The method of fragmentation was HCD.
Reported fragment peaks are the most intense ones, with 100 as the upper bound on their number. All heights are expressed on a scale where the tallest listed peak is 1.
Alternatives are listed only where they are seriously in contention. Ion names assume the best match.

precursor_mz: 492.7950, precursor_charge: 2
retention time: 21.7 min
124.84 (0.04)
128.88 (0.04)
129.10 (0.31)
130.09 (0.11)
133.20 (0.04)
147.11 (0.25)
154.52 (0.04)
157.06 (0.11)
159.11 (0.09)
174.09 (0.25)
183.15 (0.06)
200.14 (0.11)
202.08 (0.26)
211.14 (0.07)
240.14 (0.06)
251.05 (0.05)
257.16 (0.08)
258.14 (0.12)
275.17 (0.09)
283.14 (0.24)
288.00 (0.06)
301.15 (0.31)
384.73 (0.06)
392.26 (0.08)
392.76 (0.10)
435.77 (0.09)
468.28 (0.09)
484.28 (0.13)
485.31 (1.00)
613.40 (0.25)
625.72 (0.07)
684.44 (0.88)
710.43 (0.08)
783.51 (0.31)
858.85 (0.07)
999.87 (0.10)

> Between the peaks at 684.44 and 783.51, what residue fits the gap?
Peak-to-peak difference 99.07; matches valine (V), residue mass 99.07.

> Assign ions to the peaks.
147.11	y1
275.17	y2
485.31	y4
613.40	y5
684.44	y6
783.51	y7
392.26	y7++
435.77	y8++
202.08	b2
301.15	b3
129.10	y1-H2O
130.09	y1-NH3
257.16	y2-H2O
258.14	y2-NH3
468.28	y4-NH3
283.14	b3-H2O
174.09	a2
484.28	prec-NH3++
183.15	internal PI-CO
200.14	internal AK
211.14	internal PI

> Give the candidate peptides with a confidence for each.
NSVAKPIQK, probability 99%

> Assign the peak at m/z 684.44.
m/z 684.44 is y6: the last 6 residues (AKPIQK), charge 1+.

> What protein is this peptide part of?
Arginine/serine-rich protein 1 (RSRP1, Q9BUV0), residues 253 to 261.

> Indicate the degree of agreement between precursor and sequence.
Referenced to the computed m/z of 492.7955, the error is -0.9 ppm.